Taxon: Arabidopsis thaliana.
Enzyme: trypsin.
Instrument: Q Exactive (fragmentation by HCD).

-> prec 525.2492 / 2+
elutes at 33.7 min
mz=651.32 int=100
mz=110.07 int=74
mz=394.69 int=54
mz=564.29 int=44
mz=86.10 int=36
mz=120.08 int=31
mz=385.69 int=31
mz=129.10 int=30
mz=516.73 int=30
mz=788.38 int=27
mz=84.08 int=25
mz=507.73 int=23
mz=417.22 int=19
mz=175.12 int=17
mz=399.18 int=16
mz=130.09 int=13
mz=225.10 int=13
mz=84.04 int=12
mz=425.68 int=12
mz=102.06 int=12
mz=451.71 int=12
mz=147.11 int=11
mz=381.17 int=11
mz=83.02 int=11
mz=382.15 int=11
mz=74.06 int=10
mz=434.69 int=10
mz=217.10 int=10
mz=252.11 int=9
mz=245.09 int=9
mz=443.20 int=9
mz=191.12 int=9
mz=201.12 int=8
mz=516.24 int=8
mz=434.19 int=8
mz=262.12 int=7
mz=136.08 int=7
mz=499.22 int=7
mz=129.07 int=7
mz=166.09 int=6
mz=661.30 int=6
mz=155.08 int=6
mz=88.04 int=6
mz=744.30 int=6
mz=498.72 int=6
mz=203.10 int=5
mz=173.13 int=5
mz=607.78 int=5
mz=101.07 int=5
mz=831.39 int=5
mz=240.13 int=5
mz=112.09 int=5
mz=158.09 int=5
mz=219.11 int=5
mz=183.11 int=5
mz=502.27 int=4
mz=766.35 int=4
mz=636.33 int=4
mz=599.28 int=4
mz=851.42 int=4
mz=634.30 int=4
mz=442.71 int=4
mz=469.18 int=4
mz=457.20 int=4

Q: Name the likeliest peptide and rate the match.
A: FNHSFGNAR
Certainty: 0.99

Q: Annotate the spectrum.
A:
175.12 y1
417.22 y4
564.29 y5
651.32 y6
788.38 y7
394.69 y7²⁺
451.71 y8²⁺
262.12 b2
399.18 b3
158.09 y1-NH3
385.69 y7-H2O²⁺
442.71 y8-H2O²⁺
443.20 y8-NH3²⁺
245.09 b2-NH3
381.17 b3-H2O
382.15 b3-NH3
469.18 b4-NH3
516.24 parent-H2O²⁺
516.73 parent-NH3²⁺
225.10 internal HS
252.11 internal NH
110.07 imm. H
112.09 imm. R-NH3
120.08 imm. F

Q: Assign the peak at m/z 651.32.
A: The ion y6 accounts for m/z 651.32: the last 6 residues (SFGNAR), charge 1+.

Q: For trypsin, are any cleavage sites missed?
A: Count: 0.

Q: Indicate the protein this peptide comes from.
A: Small ribosomal subunit protein bTHXc (RPS31, O80439), residues 68 to 76; number of other genes with the same peptide: 2.

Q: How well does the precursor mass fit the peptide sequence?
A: Theoretical m/z 525.2492; mass error 0.0 ppm.